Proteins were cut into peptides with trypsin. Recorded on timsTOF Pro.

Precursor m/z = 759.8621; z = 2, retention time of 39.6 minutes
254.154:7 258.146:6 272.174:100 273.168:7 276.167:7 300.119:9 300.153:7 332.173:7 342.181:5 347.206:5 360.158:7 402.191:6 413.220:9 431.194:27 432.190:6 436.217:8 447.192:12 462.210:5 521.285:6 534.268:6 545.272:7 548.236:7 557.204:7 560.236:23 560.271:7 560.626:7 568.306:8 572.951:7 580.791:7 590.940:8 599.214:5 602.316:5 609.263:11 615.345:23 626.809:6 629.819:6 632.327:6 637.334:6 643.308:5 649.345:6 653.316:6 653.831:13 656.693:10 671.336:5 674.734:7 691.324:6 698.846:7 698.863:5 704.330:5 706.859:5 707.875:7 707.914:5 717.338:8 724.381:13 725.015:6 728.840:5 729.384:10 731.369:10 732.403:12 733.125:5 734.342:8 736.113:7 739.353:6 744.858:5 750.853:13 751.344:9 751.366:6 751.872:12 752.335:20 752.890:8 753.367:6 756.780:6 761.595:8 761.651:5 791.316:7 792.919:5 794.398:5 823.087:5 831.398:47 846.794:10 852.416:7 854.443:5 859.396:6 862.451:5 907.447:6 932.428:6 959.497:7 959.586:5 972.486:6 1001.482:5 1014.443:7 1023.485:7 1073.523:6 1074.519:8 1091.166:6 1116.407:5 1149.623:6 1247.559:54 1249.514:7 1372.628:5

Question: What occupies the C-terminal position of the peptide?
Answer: Arginine [R].

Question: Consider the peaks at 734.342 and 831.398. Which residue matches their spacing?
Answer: The peaks are 97.056 apart, matching proline (P) with residue mass 97.053.

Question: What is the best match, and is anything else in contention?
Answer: {"[-17.0265]-QTFAEKPAEFDPR": "99%"}

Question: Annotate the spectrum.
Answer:
y2	272.174
b3	360.158
b4	431.194
y4	534.268
b5	560.236
y11++	653.831
y6	734.342
prec-H2O++	750.853
prec-NH3++	751.344
y7	831.398
y8	959.497
b11	1247.559
Likely also present: SPDFTNENPLETR, 2+, precursor 760.35. Ions: y2 276.167, b3 300.119, b5 548.236, y5 615.345, y9 1073.523